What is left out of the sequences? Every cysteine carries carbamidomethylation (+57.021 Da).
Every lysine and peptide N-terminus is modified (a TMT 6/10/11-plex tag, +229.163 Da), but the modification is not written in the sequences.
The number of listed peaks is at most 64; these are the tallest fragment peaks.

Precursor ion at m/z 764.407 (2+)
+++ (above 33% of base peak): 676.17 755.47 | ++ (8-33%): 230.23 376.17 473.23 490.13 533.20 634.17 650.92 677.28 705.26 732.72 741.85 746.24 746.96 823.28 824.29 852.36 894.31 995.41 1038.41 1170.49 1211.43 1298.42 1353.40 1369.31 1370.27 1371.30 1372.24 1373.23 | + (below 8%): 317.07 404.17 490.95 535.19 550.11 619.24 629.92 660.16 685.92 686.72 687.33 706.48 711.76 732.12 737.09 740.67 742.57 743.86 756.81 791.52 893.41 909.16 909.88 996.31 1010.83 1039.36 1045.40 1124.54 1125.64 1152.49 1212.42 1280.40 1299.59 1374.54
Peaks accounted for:
317.07: b1
376.17: y1
404.17: b2
473.23: y2-NH3
490.13: y2
490.95: y2 M+1
533.20: b3
619.24: y3
634.17: b4
676.17: y4
677.28: y4 M+1
687.33: b5-H2O
705.26: b5
755.47: precursor-H2O^2
823.28: y5
824.29: y5 M+1
852.36: b6
894.31: y6
995.41: y7
996.31: y7 M+1
1038.41: b8
1039.36: b8 M+1
1124.54: y8
1152.49: b9
1211.43: y9
1212.42: y9 M+1
Leading candidate: SSETAFGENK, 99%
Formula: C60[13C]8H108N14[15N]2O23; Monoisotopic mass: 1526.7982 Da; Cleavages seen: 9 of 9; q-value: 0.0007; Protein's organism: Mus musculus; Precursor neutral mass: 1526.799 Da; Order not shown by the fragments: none

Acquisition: Organisms in this study: Homo sapiens and Mus musculus. The sample: material: hippocampus; tmt channels: Ubqln2 knockout and wild type littermates mixed; method: TMT10-plex SPS-MS3, Orbitrap Fusion; fraction: 12. Protein digestion was performed with trypsin. Peptide fragmentation: CID. Expect fragment mass errors of up to 0.5 m/z.